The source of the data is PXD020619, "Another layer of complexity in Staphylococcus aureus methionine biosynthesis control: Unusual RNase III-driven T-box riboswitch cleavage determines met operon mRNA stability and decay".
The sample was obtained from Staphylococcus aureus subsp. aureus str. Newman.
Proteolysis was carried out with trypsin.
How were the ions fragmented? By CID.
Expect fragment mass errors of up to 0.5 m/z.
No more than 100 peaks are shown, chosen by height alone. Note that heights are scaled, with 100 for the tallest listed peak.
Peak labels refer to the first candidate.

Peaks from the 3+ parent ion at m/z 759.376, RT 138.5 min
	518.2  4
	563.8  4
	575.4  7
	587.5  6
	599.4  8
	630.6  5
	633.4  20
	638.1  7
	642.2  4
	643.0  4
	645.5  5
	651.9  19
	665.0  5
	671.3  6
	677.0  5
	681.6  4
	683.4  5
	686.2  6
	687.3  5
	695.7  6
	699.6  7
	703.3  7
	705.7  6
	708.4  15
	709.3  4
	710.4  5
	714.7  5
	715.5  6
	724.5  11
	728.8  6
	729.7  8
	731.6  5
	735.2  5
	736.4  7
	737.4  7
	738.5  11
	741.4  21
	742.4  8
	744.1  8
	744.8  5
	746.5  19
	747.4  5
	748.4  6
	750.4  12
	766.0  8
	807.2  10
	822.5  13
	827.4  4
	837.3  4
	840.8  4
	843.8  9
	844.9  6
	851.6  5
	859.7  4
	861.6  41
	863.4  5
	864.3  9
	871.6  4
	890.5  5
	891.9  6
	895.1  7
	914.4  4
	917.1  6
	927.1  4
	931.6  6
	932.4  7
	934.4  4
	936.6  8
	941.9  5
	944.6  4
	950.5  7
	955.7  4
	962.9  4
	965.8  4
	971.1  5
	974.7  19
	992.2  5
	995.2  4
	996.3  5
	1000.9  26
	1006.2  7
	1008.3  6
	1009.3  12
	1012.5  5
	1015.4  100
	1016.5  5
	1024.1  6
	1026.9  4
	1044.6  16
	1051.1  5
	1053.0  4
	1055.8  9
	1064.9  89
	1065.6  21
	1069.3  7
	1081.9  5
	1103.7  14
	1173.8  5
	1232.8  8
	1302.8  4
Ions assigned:
* 575.4 = b_6
* 633.4 = y_5
* 651.9 = b_12^2+
* 708.4 = b_13^2+
* 746.5 = y_6
* 747.4 = y_6 isotope
* 822.5 = b_15^2+
* 851.6 = y_14^2+
* 861.6 = y_7
* 931.6 = b_9
* 936.6 = y_16^2+
* 974.7 = y_8
* 1009.3 = b_18^2+
* 1044.6 = b_10
* 1103.7 = y_9
* 1173.8 = b_11
* 1232.8 = y_10
* 1302.8 = b_12
Peptide candidates:
  M[Oxidation]GAEGIKDLLEEIDLDEELK, 99%
Mods: oxidation on M1
Molecular formula: C97H162N22O38S
Monoisotopic mass: 2275.1141 Da
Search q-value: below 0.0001
Order not fixed by the main ion series: M1-E4, G5-I6, K7-L9, D16-E18, L19-K20